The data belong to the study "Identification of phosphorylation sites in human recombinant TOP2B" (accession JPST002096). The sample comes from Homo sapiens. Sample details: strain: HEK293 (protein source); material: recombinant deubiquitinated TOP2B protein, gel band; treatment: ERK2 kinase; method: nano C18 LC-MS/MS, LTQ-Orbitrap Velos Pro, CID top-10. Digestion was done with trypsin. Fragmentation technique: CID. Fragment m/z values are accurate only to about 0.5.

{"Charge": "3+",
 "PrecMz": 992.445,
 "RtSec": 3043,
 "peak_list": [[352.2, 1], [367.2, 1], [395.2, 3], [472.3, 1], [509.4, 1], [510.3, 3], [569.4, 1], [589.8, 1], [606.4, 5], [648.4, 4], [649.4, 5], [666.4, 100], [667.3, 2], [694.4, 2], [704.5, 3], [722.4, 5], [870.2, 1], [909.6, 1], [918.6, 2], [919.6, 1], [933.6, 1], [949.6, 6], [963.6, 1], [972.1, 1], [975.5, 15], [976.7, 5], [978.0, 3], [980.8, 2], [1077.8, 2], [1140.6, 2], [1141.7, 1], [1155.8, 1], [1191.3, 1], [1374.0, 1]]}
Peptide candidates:
1) KTSFDQDSDVDIFPSDFPTEPPSLPR plus a calcium ion in place of two protons (+37.947 Da), site not determined: 40%
2) none of these: 60%
Fragment annotation: 648.4 y6-H2O, 649.4 y6-NH3, 666.4 y6, 667.3 y6 isotope, 975.5 y9-H2O